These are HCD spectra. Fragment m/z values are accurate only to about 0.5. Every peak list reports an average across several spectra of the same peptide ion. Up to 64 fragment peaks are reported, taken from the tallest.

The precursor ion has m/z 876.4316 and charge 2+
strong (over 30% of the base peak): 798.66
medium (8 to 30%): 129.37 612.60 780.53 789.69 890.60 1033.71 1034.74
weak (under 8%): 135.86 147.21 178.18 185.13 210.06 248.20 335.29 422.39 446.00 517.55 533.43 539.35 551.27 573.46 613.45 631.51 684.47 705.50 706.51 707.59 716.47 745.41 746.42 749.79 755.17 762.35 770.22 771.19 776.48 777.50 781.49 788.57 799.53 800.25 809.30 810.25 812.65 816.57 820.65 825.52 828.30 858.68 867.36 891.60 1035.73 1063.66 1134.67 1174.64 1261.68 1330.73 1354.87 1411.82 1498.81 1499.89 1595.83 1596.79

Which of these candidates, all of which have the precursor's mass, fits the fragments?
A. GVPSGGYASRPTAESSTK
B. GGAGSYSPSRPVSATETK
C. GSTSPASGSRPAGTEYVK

The peptide is GVPSGGYASRPTAESSTK (A). Series b and y, matched ions: 17 for A, 3 for B and 1 for C.

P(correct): 0.99
Annotation: 129.37 a2 or y1-H2O; 147.21 y1; 248.20 y2; 335.29 y3; 422.39 y4; 533.43 y5-H2O; 551.27 y5; 705.50 y7-H2O; 776.48 b9; 789.69 y16-H2O++; 798.66 y16++; 1063.66 y10; 1134.67 y11; 1330.73 b14; 1354.87 y13; 1411.82 y14; 1498.81 y15; 1499.89 y15 isotope; 1595.83 y16; 1596.79 y16 isotope